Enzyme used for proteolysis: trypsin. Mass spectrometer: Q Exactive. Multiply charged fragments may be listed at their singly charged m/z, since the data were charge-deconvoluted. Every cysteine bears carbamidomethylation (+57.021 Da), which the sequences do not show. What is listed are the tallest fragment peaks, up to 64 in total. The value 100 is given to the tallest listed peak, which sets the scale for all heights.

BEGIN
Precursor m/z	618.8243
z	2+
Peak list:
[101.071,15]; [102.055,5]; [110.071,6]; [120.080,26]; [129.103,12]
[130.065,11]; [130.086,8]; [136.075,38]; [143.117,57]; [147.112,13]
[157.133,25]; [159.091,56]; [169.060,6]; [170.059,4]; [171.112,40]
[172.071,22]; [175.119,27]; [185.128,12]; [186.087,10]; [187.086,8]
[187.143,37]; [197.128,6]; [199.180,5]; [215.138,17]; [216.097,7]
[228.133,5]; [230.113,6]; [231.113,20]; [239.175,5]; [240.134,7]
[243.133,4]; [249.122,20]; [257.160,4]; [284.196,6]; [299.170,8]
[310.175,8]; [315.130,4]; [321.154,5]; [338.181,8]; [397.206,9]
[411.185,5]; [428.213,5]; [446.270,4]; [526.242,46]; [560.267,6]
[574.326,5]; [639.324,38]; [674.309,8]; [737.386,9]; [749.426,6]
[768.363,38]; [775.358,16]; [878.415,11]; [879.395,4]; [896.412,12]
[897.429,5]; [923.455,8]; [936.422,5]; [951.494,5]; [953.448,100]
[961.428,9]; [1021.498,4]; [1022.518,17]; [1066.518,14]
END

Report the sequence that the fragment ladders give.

The precursor has m/z 618.8243 and charge 2+, which gives a neutral mass of 1235.634 Da.

The y ions, taken from the C-terminus, build up from water plus a proton (19.018):
y1 175.119: +156.101 = R
y2 338.181: +163.062 = Y
y4 526.242: +188.061 = a gap consistent with G + M, or S + T
y5 639.324: +113.082 = L/I
y6 768.363: +129.039 = E
y7 896.412: +128.049 = Q
y8 953.448: +57.036 = G
y9 1066.518: +113.070 = L/I
MH+ minus the last y ion: 170.12 = a gap consistent with A + V, or G + L/I

b series, read from the N-terminus, beginning at a proton (1.007):
b2 171.112: +170.105 = a gap consistent with A + V, or G + L/I
b3 284.196: +113.084 = L/I

These singly charged ions give only part of the sequence: [170.105 Da]LGQEL[188.061 Da]YR. Leu and Ile weigh the same, so both are written L.

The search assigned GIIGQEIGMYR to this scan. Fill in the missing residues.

- GI: calculated 170.106, observed 170.105
- GM: calculated 188.062, observed 188.061
Peptide mass: 1235.633 Da (calculated).

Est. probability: 99%
Matched peaks:
101.071 → immonium Q
102.055 → immonium E
136.075 → immonium Y
143.117 → a2
171.112 → b2
175.119 → y1
186.087 → int GQ
215.138 → int EI-CO
243.133 → int EI
284.196 → b3
299.170 → int IGQ
315.130 → int GQE
321.154 → y2-NH3
338.181 → y2
428.213 → int IGQE
526.242 → y4
639.324 → y5
768.363 → y6
878.415 → y7-H2O
879.395 → y7-NH3
896.412 → y7
936.422 → y8-NH3
953.448 → y8
1066.518 → y9